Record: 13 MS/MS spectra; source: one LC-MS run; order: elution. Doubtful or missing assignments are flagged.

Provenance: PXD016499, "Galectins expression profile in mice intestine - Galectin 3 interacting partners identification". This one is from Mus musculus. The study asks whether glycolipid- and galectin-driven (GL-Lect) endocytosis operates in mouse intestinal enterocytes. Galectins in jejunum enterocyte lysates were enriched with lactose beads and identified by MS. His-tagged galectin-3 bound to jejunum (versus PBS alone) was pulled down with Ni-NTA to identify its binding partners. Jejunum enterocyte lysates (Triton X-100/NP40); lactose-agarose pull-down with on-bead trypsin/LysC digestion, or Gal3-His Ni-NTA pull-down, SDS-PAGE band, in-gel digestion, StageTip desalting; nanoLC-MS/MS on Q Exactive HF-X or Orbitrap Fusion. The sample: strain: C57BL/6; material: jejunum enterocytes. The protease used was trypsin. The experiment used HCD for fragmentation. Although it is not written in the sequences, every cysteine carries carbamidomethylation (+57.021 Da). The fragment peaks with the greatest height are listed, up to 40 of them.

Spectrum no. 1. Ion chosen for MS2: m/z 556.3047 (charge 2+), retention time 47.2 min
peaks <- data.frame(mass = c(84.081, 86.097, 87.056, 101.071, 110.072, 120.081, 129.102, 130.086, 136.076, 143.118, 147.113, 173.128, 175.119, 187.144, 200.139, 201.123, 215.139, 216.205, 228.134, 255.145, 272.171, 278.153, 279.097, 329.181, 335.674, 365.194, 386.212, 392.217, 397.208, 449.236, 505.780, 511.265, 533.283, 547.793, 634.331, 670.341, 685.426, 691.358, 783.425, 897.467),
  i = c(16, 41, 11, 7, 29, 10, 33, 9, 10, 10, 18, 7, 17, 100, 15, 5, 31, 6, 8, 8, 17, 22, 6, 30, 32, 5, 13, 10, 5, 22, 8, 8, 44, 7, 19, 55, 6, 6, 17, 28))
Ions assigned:
175.119,y1 +R
272.171,y2 +P
386.212,y3 +N
533.283,y4 +F
670.341,y5 +H
335.674,y5^2
783.425,y6 +L
392.217,y6^2
897.467,y7 +N
449.236,y7^2
505.780,y8^2 +L
215.139,b2 +TL
329.181,b3 +N
255.145,y2-17
187.144,a2
547.793,precursor-17^2
200.139,int LN-28
228.134,int LN
365.194,int NLH
86.097,immonium L/I
87.056,immonium N
110.072,immonium H
120.081,immonium F
Peptide call: TLNLHFNPR [0.99]
Chemical formula: C50H78N16O13; Mass error: +1.3 ppm; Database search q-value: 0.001; Protein's organism: Mus musculus; Peptide ends: one end was not made by the enzyme

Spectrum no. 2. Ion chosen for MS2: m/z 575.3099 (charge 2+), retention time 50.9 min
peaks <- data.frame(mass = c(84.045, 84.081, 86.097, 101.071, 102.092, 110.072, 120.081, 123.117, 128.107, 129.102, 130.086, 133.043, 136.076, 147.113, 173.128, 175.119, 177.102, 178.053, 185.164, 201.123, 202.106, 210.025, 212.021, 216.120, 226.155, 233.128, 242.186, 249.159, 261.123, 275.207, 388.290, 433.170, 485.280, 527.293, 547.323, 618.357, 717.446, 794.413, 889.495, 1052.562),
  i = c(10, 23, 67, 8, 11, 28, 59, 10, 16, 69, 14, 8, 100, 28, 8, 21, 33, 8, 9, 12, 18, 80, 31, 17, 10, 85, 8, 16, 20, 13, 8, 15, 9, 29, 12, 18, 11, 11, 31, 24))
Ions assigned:
147.113,y1 +K
275.207,y2 +K
388.290,y3 +L
717.446,y6 +ISE
889.495,y8 +GD
1052.562,y9 +Y
261.123,b2 +PY
433.170,b4 +GD
129.102,y1-18
130.086,y1-17
233.128,a2
173.128,int IS-28
201.123,int IS
242.186,int LK
84.045,immonium E-18
84.081,immonium K-17
86.097,immonium L/I
136.076,immonium Y
Peptide call: PYGDISELKK [0.99]
Chemical formula: C52H84N12O17; Mass error: -2.2 ppm; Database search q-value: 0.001; Protein's organism: Mus musculus; Peptide ends: one end was not made by the enzyme

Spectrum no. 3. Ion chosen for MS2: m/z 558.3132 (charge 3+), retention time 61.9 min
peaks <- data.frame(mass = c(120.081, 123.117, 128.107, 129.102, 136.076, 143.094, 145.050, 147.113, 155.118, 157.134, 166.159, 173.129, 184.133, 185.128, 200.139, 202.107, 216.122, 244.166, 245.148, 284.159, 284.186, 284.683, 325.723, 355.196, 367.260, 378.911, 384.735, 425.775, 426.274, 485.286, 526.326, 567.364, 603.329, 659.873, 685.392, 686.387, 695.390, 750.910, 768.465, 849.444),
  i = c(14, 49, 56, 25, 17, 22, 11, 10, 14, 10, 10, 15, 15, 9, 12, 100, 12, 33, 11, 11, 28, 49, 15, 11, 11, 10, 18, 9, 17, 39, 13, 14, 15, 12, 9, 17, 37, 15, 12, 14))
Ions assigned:
147.113,y1 +K
244.166,y2 +P
686.387,y6
849.444,y7 +Y
603.329,y10^2 +LDK
659.873,y11^2 +L
695.390,y12^2 +A
284.159,b2 +[Acetyl]-IQ
355.196,b3 +A
129.102,y1-18
750.910,y13-17^2
128.107,a1
426.274,int QALL
136.076,immonium Y
Peptide call: [Acetyl]-IQALLDKYNAEKPK [0.80]; else anything else [0.20]

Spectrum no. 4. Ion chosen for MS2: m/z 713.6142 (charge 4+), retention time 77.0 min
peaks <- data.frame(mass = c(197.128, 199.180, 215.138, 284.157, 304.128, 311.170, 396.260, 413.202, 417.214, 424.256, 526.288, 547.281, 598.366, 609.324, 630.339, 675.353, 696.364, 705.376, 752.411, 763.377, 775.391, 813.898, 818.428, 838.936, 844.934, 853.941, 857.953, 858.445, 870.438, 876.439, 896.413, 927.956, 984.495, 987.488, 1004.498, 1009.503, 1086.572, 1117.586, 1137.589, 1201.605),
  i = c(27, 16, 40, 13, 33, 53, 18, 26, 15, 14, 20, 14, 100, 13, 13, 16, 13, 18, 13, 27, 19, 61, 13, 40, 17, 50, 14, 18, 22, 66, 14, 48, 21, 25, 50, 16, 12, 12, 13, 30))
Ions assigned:
763.377,y12^2
813.898,y13^2 +T
870.438,y14^2 +I
927.956,y15^2 +D
984.495,y16^2 +L
284.157,b2 +[Acetyl]-IQ
413.202,b3 +E
526.288,b4 +I
609.324,b5-18
Peptide call: [Acetyl]-IQEITEQLDITTSEYEKEKLNER [0.35]; else anything else [0.65]

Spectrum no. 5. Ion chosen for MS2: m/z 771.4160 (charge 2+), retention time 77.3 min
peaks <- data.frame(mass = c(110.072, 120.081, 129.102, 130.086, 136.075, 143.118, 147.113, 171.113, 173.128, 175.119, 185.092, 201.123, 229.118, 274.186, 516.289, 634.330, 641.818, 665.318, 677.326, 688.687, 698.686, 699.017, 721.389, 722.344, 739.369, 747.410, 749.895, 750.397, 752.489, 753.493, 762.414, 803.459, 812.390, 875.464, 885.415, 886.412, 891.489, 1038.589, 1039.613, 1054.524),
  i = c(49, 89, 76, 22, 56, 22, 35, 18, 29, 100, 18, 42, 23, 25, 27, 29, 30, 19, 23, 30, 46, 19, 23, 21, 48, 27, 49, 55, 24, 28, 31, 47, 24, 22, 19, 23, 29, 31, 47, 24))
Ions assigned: no ion series assigned
Peptide call: unidentified

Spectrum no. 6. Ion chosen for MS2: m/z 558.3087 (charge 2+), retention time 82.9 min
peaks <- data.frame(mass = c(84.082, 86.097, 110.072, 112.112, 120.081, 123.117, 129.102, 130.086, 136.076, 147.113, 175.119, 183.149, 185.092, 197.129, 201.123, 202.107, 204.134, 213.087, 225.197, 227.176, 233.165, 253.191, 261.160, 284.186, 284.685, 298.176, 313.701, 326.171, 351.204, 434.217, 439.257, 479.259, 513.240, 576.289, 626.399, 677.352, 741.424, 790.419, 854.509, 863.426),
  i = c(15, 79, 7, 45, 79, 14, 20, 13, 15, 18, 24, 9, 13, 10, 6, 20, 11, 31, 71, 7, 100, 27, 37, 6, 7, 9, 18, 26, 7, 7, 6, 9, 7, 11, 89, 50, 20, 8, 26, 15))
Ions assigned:
147.113,y1 +K
204.134,y2 +G
351.204,y3 +F
479.259,y5 +GA
677.352,y7 +PT
863.426,y9 +AD
253.191,b2 +[Delta:H(2)C(2)]-LL
439.257,b4 +AD
129.102,y1-18
130.086,y1-17
112.112,a1
225.197,a2
185.092,int DP-28
213.087,int DP
84.082,immonium K-17
86.097,immonium L/I
120.081,immonium F
Peptide call: [Delta:H(2)C(2)]-LLADPTGAFGK [0.85]; else anything else [0.15]
Mass error: +0.5 ppm; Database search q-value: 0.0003; Protein's organism: Mus musculus

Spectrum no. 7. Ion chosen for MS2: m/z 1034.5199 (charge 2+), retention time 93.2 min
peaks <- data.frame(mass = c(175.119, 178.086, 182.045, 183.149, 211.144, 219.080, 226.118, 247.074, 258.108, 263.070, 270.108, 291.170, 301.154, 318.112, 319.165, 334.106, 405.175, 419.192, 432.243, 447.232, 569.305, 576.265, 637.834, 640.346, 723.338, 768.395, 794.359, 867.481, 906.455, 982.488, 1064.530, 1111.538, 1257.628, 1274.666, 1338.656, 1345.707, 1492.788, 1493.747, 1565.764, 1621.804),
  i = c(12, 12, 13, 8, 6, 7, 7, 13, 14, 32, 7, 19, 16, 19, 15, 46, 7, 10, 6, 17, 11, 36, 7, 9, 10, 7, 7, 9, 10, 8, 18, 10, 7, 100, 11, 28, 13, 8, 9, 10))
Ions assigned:
175.119,y1 +R
906.455,y8
1064.530,y10 +GT
1274.666,y12 +PL
637.834,y12^2
1345.707,y13 +A
1492.788,y14 +F
1621.804,y15 +E
319.165,b2 +[Acetyl]-YL
447.232,b3 +Q
576.265,b4 +E
723.338,b5 +F
794.359,b6 +A
1257.628,y12-17
301.154,b2-18
178.086,a1
291.170,a2
183.149,int PL-28
211.144,int PL
258.108,int QE
405.175,int QEF
Peptide call: [Acetyl]-YLQEFAPLGTGGGLYHFR [0.40]; else anything else [0.60]

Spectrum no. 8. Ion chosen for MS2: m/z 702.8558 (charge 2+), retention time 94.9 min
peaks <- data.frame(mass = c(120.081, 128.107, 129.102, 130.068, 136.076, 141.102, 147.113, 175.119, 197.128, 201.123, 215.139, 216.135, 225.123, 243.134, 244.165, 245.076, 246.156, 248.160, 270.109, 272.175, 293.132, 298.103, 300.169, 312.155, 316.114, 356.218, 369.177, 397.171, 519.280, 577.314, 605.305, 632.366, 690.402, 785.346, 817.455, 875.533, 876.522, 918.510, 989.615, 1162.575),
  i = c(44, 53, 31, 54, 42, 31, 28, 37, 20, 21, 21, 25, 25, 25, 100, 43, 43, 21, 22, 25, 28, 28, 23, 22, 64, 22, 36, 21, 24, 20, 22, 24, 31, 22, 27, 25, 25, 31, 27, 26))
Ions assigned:
175.119,y1 +R
246.156,y2 +A
605.305,y5 +DIM
817.455,y7 +LV
918.510,y8 +T
1162.575,y10 +DE
243.134,b2 +[Acetyl]-LS
225.123,b2-18
128.107,a1
215.139,a2
Peptide call: [Acetyl]-LSDETLVDIMAR [0.85]; else anything else [0.15]
Chemical formula: C59H101N15O22S; Mass error: +0.3 ppm; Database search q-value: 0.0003; Protein's organism: Mus musculus

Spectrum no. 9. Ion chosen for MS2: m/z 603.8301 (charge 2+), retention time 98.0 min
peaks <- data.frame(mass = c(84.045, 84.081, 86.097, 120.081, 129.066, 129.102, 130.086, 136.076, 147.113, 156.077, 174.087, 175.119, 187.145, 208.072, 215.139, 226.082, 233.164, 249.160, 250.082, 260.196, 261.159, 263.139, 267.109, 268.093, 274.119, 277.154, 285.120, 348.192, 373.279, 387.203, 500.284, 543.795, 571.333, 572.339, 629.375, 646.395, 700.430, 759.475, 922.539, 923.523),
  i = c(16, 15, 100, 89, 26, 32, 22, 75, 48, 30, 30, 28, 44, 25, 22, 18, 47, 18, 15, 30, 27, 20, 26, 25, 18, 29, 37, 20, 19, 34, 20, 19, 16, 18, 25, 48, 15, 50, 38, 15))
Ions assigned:
147.113,y1 +K
260.196,y2 +I
373.279,y3 +L
646.395,y5 +SW
759.475,y6 +L
922.539,y7 +Y
285.120,b2 +[Acetyl]-NQ
129.102,y1-18
130.086,y1-17
267.109,b2-18
268.093,b2-17
129.066,a1
249.160,int YL-28
274.119,int SW
277.154,int YL
387.203,int LSW
500.284,int LSWL
84.045,immonium Q-17
84.081,immonium K-17
86.097,immonium L/I
136.076,immonium Y
Peptide call: [Acetyl]-NQYLSWLIK [0.75]; else anything else [0.25]

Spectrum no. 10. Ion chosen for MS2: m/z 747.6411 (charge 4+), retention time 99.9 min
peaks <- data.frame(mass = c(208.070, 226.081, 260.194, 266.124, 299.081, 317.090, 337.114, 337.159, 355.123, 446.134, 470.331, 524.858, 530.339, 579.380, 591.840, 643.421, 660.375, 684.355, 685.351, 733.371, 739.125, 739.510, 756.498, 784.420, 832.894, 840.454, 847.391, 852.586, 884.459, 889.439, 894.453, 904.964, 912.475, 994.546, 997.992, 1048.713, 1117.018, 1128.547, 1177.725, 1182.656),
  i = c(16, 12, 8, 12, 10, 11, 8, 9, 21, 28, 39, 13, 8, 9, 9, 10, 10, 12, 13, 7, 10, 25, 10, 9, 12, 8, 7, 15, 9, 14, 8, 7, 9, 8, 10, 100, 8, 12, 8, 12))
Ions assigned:
530.339,y4
643.421,y5 +L
756.498,y6 +L
1182.656,y10
591.840,y10^2
904.964,y16^2
997.992,y17^2 +W
884.459,y23^3
266.124,b3 +GHA
337.159,b4 +A
660.375,b7 +PIL
Peptide call: GHAAPILYAVWAEAGFLPEAELLNLRK and a calcium ion in place of two protons (+37.947 Da), position not fixed by the fragments [0.40]; else anything else [0.60]

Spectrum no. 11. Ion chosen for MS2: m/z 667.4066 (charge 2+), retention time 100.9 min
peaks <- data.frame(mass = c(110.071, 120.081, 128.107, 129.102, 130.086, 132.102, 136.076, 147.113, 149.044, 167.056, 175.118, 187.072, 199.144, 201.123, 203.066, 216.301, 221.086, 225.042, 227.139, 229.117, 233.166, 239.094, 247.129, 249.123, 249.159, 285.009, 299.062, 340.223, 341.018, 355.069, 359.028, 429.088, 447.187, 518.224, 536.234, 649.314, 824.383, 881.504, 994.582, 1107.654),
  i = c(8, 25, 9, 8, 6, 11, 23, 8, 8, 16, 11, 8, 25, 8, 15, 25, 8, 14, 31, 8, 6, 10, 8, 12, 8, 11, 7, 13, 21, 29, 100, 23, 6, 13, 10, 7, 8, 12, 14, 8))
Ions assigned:
147.113,y1 +K
881.504,y7
227.139,b2 +[Acetyl]-AL
340.223,b3 +L
129.102,y1-18
130.086,y1-17
199.144,a2
110.071,immonium H
Peptide call: [Acetyl]-ALLLEILHEIK [0.35]; else anything else [0.65]

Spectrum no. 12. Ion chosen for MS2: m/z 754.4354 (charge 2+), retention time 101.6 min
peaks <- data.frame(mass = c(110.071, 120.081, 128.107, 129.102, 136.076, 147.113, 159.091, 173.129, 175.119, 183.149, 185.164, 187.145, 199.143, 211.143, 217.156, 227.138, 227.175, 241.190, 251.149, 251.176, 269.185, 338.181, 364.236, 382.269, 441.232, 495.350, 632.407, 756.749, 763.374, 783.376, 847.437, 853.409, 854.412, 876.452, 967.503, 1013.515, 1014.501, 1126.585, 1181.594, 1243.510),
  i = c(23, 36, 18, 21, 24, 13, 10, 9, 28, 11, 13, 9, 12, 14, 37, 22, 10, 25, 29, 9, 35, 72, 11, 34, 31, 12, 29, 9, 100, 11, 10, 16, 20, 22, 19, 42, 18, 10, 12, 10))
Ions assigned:
175.119,y1 +R
338.181,y2 +Y
763.374,y7
876.452,y8 +L
1013.515,y9 +H
1126.585,y10 +I
269.185,b2 +[Acetyl]-LL
382.269,b3 +L
495.350,b4 +I
632.407,b5 +H
251.176,b2-18
128.107,a1
241.190,a2
183.149,int LP-28
211.143,int LP
227.175,int LL
251.149,int IH
364.236,int LIH
110.071,immonium H
136.076,immonium Y
Peptide call: [Acetyl]-LLLIHLPGGVDYR [0.85]; else anything else [0.15]
Chemical formula: C71H114N18O18; Mass error: +0.3 ppm; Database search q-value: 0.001; Protein's organism: Mus musculus

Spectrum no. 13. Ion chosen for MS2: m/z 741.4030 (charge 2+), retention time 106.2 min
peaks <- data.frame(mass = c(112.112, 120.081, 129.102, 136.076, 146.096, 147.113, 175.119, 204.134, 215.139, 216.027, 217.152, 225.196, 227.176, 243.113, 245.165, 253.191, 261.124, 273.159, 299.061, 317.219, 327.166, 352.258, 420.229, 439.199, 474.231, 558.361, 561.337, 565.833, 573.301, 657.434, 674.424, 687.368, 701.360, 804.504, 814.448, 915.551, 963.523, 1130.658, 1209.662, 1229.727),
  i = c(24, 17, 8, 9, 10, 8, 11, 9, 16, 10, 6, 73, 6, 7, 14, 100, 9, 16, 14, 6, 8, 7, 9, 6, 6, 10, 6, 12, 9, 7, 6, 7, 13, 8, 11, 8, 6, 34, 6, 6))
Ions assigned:
147.113,y1 +K
687.368,y7
963.523,y9 +YI
1209.662,y11 +FV
273.159,b2 +[Delta:H(2)C(2)]-VF
420.229,b3 +F
129.102,y1-18
245.165,a2
120.081,immonium F
136.076,immonium Y
Peptide call: [Delta:H(2)C(2)]-VFFVYIGGESPLK [0.35]; else anything else [0.65]